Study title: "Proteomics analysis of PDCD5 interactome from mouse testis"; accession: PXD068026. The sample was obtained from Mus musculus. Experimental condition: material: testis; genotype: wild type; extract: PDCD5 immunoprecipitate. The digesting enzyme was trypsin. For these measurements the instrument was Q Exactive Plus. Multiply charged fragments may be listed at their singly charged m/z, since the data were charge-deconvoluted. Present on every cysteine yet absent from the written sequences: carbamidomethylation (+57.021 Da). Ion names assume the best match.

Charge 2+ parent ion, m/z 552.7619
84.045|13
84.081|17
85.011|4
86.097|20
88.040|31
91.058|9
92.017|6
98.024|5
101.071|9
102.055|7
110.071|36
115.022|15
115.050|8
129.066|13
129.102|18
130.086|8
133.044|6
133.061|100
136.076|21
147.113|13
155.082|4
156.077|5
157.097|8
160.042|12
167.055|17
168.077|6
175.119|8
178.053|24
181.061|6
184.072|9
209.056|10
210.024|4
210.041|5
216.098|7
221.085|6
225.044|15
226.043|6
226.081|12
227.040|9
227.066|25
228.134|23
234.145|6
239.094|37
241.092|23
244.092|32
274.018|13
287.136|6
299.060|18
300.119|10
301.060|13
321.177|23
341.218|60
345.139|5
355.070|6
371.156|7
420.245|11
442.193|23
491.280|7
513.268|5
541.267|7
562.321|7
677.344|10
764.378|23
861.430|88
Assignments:
y1 +K	147.113
y2 +S	234.145
y3 +S	321.177
y4 +V	420.245
y5 +A	491.280
y6 +A	562.321
y7 +D	677.344
y8 +S	764.378
y9 +P	861.430
b2 +DQ	244.092
y1-18	129.102
y1-17	130.086
b2-18	226.081
b2-17	227.066
a1	88.040
a2	216.098
int. PSD	300.119
int. SDAA	345.139
int. PSDA	371.156
int. PSDAA	442.193
Q-17 immonium	84.045
K-17 immonium	84.081
Q immonium	101.071
ID: DQPSDAAVSSK, probability 0.99
Mods: none
Error: -0.2 ppm
Bond coverage: 9 of 10
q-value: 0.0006
Protein match: Mitogen-activated protein kinase 9 (Mapk9, Q9WTU6)
Protein's organism: Mus musculus
Neutral mass: 1103.509 Da